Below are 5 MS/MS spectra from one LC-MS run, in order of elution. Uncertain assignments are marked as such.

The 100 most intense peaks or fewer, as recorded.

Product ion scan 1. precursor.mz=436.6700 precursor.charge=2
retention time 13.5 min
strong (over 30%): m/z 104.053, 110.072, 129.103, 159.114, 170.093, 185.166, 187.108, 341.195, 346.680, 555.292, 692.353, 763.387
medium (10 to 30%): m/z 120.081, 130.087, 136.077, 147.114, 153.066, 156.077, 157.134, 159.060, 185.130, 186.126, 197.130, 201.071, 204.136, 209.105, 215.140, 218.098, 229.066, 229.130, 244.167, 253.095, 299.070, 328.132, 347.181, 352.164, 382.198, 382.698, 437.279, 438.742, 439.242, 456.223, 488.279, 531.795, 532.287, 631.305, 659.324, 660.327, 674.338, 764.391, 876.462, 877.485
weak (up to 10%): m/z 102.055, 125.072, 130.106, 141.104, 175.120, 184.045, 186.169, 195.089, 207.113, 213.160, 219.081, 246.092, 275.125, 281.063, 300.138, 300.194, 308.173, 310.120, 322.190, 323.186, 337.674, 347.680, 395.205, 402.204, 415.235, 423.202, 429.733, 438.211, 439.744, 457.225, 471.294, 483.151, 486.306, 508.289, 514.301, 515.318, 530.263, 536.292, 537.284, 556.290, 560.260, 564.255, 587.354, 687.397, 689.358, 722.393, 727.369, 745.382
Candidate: no confident match

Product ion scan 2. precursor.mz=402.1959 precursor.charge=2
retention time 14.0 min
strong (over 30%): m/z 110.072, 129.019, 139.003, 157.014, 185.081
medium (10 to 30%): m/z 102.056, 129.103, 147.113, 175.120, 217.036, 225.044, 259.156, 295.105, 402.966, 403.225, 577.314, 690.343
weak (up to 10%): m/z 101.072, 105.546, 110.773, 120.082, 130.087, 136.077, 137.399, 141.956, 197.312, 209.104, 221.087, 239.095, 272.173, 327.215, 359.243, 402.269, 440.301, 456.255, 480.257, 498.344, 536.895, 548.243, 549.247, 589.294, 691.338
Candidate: not identified

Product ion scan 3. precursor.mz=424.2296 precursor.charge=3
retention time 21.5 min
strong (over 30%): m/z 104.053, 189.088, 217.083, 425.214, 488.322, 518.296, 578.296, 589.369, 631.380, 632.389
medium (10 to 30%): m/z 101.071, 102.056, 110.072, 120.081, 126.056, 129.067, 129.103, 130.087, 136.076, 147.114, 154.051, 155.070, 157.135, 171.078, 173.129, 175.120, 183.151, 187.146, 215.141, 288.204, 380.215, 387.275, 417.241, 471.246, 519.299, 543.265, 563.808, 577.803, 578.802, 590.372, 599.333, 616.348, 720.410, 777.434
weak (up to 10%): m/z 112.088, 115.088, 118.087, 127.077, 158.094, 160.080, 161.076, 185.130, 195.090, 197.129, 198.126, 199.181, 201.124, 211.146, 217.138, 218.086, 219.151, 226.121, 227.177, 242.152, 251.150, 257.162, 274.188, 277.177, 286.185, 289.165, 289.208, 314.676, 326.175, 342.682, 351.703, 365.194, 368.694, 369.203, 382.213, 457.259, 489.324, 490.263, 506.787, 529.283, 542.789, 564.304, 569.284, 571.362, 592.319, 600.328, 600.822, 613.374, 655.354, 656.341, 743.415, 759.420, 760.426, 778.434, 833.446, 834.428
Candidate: none found

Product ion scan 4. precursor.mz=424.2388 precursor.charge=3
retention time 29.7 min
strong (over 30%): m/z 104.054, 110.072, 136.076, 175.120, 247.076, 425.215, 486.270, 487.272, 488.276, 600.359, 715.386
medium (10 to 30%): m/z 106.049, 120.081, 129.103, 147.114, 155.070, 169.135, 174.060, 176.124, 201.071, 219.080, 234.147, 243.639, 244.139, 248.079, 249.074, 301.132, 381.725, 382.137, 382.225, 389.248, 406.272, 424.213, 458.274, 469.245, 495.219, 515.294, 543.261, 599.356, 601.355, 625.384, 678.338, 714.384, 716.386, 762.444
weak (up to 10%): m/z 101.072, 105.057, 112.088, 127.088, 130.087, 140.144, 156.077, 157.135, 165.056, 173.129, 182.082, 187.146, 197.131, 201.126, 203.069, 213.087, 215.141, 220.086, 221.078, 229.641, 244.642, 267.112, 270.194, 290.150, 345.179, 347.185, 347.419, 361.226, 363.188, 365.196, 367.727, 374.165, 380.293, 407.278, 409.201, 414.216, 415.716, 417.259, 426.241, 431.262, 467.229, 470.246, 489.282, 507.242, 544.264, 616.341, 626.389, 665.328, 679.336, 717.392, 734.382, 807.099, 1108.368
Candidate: no reliable match

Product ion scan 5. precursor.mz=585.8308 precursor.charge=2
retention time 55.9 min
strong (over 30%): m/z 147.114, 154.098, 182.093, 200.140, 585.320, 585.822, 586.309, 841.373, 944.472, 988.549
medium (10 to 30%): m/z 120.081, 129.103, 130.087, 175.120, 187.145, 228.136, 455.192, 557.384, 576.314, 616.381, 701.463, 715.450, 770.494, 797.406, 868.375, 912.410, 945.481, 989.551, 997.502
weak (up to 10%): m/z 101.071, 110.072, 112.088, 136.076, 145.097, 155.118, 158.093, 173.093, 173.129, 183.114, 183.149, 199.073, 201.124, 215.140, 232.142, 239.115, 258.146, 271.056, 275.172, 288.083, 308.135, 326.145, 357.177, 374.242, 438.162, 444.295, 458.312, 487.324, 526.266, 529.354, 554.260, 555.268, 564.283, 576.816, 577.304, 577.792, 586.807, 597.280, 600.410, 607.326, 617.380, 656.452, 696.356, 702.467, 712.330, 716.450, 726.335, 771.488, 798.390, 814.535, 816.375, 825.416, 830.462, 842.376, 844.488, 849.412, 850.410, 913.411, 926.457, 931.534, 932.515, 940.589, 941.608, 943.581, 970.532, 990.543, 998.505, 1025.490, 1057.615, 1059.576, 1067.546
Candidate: no confident match

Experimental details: The material is from Saccharomyces cerevisiae. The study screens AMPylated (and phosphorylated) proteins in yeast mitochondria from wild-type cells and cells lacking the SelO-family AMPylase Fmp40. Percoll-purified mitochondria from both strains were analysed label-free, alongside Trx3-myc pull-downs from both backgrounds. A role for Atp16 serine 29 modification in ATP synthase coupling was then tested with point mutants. The sample: material: mitochondria; genotype: fmp40 deletion; method: Orbitrap Exploris 480, DDA positive mode. The protease used was trypsin. The method of fragmentation was HCD.